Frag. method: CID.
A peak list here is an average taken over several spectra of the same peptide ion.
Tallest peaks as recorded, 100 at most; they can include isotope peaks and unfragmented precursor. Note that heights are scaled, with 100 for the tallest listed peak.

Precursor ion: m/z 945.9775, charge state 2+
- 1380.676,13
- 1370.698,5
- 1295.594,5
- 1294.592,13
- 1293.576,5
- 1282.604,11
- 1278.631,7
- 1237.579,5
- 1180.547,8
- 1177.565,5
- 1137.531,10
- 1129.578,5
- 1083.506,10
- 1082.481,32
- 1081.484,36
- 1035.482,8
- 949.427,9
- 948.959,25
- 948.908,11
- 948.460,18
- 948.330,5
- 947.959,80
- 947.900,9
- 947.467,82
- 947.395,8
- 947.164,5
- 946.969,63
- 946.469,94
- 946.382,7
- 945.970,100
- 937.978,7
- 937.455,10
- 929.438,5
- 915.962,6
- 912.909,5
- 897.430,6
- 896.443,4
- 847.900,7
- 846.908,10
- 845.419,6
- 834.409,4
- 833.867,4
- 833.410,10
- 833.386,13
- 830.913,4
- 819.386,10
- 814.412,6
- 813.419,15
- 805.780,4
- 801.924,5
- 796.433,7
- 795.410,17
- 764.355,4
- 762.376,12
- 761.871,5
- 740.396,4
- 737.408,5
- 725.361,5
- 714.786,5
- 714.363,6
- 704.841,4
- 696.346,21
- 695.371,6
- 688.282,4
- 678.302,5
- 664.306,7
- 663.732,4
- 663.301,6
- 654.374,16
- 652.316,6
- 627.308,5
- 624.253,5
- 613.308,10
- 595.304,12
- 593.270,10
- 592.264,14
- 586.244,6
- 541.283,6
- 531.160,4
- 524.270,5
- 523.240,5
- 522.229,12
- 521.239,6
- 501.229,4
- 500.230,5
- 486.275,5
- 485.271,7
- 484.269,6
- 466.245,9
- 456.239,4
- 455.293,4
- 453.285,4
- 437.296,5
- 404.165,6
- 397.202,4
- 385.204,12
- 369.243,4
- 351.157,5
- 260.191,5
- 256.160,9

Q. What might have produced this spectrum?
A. VVGIDLGTTN[Deamidated]SAVAAMEGGK
Conf.: almost certain, 99%

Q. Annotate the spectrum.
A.
  521.239 y5
  592.264 y6 +A
  663.301 y7 +A
  762.376 y8 +V
  833.410 y9 +A
  1035.482 y11 +N[Deamidated]S
  1237.579 y13 +TT
  1294.592 y14 +G
  761.871 y16++ +DL
  846.908 y18++ +GI
  896.443 y19++ +V
  256.160 b3 +VVG
  369.243 b4 +I
  484.269 b5 +D
  654.374 b7 +LG
  1129.578 b12
  1370.698 b15 +VAA
  466.245 b5-H2O
  737.408 b8-H2O
  1282.604 b14-NH3
  937.455 prec-NH3++
  945.970 prec++
  385.204 int(VGID)
  593.270 y6 13C
  834.409 y9 13C
  946.469 prec++ 13C
  946.969 prec++ 13C2
  947.467 prec++ 13C3
  1295.594 y14 13C

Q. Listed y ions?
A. y5, y6, y7, y8, y9, y11, y13, y14, y16, y18 and y19.

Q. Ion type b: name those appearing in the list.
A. b3, b4, b5, b7, b12 and b15.

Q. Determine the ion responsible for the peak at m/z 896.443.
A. m/z 896.443 corresponds to y19++, i.e. the last 19 residues (VGIDLGTTNSAVAAMEGGK), charge 2+.